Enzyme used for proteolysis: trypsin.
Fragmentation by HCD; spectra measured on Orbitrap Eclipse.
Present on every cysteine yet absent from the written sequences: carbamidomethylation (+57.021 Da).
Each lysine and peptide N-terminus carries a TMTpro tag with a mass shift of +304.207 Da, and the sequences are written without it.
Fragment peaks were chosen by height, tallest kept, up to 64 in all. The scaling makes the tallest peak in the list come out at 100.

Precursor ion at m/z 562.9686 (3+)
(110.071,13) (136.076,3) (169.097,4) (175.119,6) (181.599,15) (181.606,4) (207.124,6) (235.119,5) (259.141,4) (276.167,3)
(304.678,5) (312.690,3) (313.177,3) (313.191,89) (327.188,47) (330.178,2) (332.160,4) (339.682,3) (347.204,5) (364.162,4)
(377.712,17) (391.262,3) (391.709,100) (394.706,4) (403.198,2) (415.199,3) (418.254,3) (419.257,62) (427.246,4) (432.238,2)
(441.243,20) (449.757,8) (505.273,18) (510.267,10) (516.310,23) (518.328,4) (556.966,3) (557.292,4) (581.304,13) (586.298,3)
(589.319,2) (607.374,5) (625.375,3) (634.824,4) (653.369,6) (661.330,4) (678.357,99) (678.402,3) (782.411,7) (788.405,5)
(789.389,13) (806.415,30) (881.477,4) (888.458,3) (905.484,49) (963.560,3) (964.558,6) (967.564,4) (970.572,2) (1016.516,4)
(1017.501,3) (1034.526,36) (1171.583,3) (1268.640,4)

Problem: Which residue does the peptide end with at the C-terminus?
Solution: Residue: arginine (R).

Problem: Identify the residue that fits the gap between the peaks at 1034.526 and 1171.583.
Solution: Between the peaks lies a gap of 137.057, matching histidine (H), for which the residue mass is 137.059.

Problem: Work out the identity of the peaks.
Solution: 175.119 [y1+ +R], 276.167 [y2+ +T], 347.204 [y3+ +A], 510.267 [y4+ +Y], 581.304 [y5+ +A], 678.357 [y6+ +P], 339.682 [y6++], 806.415 [y7+ +Q], 905.484 [y8+ +V], 1034.526 [y9+ +E], 1171.583 [y10+ +H], 586.298 [y10++], 1268.640 [y11+ +P], 634.824 [y11++], 419.257 [b1+ +N], 516.310 [b2+ +P], 653.369 [b3+ +H], 327.188 [b3++], 782.411 [b4+ +E], 391.709 [b4++], 881.477 [b5+ +V], 441.243 [b5++], 505.273 [b6++ +Q], 589.319 [b8++ +PA], 259.141 [y2-NH3+], 330.178 [y3-NH3+], 661.330 [y6-NH3+], 788.405 [y7-H2O+], 789.389 [y7-NH3+], 394.706 [y7-H2O++], 888.458 [y8-NH3+], 1016.516 [y9-H2O+], 1017.501 [y9-NH3+], 432.238 [b5-H2O++], 391.262 [a1+], 625.375 [a3+], 556.966 [p-H2O+++], 557.292 [p-NH3+++], 169.097 [int(PA)], 207.124 [int(PH-CO)], 235.119 [int(PH)], 332.160 [int(PAY)], 364.162 [int(PHE)], 403.198 [int(PAYA)], 110.071 [H immonium], 136.076 [Y immonium]

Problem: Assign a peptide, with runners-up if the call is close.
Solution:
#1 NPHEVQPAYATR (0.99)

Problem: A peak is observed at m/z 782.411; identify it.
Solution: Assignment for m/z 782.411: b4+, i.e. the first 4 residues (NPHE), charge 1+.

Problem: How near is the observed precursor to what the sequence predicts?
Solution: The m/z calculates to 562.9676, so the error is +1.8 ppm.